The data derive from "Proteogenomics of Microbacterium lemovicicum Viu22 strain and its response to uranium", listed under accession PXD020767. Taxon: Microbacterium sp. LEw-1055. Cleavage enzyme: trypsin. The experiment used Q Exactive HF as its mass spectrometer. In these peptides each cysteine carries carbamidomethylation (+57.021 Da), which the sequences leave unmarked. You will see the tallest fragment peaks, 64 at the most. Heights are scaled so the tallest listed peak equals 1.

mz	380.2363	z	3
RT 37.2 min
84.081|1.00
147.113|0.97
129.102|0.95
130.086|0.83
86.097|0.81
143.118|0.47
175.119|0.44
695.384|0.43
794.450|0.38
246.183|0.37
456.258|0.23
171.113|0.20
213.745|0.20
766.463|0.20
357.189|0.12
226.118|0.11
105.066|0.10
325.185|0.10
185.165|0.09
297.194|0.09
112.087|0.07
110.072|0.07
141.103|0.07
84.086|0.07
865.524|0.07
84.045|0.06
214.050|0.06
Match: VAERIPAGVVK 99%
Mods: none
Chemical formula: C51H91N15O14
Monoisotopic mass: 1137.6870 Da
Peak labels: 84.045 imm. E-H2O, 84.081 imm. K-NH3, 86.097 imm. L/I, 112.087 imm. R-NH3, 129.102 y1-H2O, 130.086 y1-NH3, 143.118 a2, 147.113 y1, 171.113 b2, 226.118 PAG internal, 246.183 y2, 325.185 b6-NH3 2+, 357.189 AER internal, 456.258 b4, 766.463 a8, 794.450 b8